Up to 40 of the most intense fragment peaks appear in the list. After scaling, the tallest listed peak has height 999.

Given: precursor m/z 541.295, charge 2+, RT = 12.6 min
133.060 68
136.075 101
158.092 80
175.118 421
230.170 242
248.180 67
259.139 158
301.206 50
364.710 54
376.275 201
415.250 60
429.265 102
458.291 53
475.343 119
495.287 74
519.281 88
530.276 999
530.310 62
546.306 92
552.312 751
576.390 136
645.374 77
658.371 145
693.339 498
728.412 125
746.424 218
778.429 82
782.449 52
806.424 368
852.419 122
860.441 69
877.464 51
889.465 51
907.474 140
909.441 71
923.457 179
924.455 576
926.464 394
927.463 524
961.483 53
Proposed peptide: [+229.1629]-GQDYLTR - almost certain, 98%
PTMs: a TMT 6/10/11-plex tag on the N-terminus; Theoretical neutral mass: 1080.5767 Da; Explained intensity: 51%; Bond coverage: 5 of 6; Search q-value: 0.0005; Protein match: Signal peptidase complex catalytic subunit SEC11 (CTHT_0035830, G0S718); Protein's organism: Chaetomium thermophilum; Precursor neutral mass: 1080.575 Da
Annotated peaks: {"y1 +R": 175.118, "y4 +YLT": 552.312, "b2 +[+229.1629]-GQ": 415.250, "b3 +D": 530.276, "b4 +Y": 693.339, "b5 +L": 806.424, "b6 +T": 907.474, "y1-NH3": 158.092, "y2-NH3": 259.139, "b6-H2O": 889.465, "a5": 778.429, "immonium Y": 136.075, "intact tag": 230.170}

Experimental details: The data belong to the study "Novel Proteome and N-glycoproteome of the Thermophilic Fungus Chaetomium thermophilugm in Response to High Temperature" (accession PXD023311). The sample was sourced from Thermochaetoides thermophila. Sample conditions: strain: CGMCC 3.17990; material: mycelium; medium: CCM medium; time: 3 days growth; temperature: 30, 50 and 55 °C mixed in one TMT set; fraction: 16. Proteins were digested with trypsin. Fragment spectra were generated by HCD and measured on Q Exactive Plus.